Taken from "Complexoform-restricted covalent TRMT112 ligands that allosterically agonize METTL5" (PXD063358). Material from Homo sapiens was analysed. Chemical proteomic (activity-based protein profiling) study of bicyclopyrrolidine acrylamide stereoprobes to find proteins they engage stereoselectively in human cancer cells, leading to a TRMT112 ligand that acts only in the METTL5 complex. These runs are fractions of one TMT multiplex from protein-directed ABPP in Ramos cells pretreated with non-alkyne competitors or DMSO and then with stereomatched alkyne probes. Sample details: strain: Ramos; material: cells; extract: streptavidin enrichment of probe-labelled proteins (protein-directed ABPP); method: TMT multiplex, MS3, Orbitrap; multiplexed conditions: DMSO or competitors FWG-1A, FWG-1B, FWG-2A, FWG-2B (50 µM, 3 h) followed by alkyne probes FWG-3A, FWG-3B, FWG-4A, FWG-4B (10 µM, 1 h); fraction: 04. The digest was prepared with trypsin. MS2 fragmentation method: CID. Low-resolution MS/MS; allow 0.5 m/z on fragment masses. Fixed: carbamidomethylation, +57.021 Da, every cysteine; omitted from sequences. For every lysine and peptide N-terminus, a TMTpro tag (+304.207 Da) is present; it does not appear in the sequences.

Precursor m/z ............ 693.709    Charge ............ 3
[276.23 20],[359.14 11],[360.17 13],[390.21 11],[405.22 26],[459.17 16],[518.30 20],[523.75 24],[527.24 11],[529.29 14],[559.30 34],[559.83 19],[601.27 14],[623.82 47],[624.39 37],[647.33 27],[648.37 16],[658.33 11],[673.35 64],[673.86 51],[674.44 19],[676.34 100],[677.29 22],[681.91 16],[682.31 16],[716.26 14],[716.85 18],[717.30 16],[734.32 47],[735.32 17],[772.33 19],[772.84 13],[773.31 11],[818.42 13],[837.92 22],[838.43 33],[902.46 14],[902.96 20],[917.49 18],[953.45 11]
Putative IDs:
1. ASIELVEAEVSELETR [90%]
Molecular formula: C83[13C]7H152N20[15N]2O33 | Theoretical neutral mass: 2078.1068 Da | Share of listed intensity explained: 43% | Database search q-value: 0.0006 | Species: Homo sapiens | Precursor neutral mass: 2078.105 Da
Peak assignments:
y(2)+ 276.23
y(3)+ 405.22
y(4)+ 518.30
b(8)++ 559.30
b(9)++ 623.82
y(5)+ 647.33
b(10)++ 673.35
b(11)++ 716.85
y(6)+ 734.32
y(6)+ 13C 735.32
b(5)+ 818.42
b(13)++ 838.43
b(14)++ 902.96
b(6)+ 917.49